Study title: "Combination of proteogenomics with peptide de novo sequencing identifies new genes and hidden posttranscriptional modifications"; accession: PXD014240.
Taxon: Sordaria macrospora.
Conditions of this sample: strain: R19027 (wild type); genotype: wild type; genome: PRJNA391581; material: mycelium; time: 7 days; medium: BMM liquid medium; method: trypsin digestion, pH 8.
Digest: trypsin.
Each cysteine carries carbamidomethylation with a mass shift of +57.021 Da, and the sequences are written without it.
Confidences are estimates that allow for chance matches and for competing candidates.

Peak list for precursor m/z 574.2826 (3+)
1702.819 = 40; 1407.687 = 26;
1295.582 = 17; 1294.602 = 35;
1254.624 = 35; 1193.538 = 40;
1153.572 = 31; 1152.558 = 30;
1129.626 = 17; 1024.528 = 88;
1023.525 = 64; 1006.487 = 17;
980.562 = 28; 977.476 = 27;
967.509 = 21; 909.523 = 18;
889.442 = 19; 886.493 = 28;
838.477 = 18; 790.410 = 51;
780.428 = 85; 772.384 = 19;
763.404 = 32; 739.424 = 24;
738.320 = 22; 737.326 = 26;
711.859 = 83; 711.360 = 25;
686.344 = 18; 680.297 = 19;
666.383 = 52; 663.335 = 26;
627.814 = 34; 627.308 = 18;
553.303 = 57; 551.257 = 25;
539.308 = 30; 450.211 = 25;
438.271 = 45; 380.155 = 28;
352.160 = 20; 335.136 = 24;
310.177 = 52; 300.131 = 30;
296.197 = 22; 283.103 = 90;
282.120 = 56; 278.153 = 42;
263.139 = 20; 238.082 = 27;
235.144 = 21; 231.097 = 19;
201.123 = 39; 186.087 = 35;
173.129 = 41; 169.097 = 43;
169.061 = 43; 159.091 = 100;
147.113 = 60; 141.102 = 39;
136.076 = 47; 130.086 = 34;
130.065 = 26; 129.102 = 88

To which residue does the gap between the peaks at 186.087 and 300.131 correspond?
The gap equals 114.044 and corresponds to asparagine (N), which has a residue mass of 114.043.

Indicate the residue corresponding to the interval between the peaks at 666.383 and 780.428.
The peaks are 114.045 apart, matching asparagine (N) with residue mass 114.043.

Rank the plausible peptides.
QGNPATEGWNLDKYK (prob. 99%)

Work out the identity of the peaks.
{"y1-H2O": 129.102, "y1-NH3": 130.086, "immonium Y": 136.076, "internal-PA-CO": 141.102, "y1": 147.113, "immonium W": 159.091, "b2-NH3": 169.061, "internal-PA": 169.097, "b2": 186.087, "internal-TE": 231.097, "b3-H2O": 282.120, "b3-NH3": 283.103, "b3": 300.131, "y2": 310.177, "b4-NH3": 380.155, "y3": 438.271, "b5-H2O": 450.211, "b6-H2O": 551.257, "y4": 553.303, "y10++": 627.308, "y5": 666.383, "b7-H2O": 680.297, "y12++": 711.360, "b8-H2O": 737.326, "y6-NH3": 763.404, "y6": 780.428, "y8": 1023.525, "y9": 1152.558}